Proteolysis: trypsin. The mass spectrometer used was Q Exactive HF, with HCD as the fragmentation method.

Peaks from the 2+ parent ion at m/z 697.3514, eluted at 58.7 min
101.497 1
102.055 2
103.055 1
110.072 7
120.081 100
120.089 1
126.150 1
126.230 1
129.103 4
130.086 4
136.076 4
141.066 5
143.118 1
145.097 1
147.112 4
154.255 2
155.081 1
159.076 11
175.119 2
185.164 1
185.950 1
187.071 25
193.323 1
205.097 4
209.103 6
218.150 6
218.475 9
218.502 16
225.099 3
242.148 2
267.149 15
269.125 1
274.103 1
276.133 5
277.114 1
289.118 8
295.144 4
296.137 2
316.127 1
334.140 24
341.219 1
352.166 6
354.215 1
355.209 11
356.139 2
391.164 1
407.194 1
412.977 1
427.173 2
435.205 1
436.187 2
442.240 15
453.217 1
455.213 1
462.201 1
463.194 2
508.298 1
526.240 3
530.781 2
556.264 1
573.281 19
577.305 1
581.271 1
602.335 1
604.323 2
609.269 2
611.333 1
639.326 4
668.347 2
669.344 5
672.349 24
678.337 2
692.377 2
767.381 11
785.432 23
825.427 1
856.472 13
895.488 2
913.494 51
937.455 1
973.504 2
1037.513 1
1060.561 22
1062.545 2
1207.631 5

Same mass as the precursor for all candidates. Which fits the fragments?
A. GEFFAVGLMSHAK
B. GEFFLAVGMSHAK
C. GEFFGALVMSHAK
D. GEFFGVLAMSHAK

Candidate C. The matched b and y ions number 12 for A, 12 for B, 16 for C and 13 for D.

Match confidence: 99%
Explained peaks:
Imm-F 120.081
y9 913.494
b2 187.071
y6 672.349
b3 334.140
y7 785.432
y10 1060.561
y5 573.281
y4 442.240
int. FF-CO 267.149
y8 856.472
a2 159.076
y3 355.209
Imm-H 110.072
y2 218.150
int. FFG 352.166
int. HA 209.103
int. FGA 276.133
y11 1207.631
int. FG 205.097
y1-NH3 130.086
int. FF 295.144
y1 147.112
y1-H2O 129.103
int. SH 225.099
int. MSHA 427.173
int. SHA 296.137
y11^2 604.323
y10^2 530.781
b6 609.269
int. GAL 242.148
Imm-E 102.055
int. MSH 356.139
b4-H2O 463.194
y9-H2O 895.488
a6 581.271
int. GALV 341.219
b3-H2O 316.127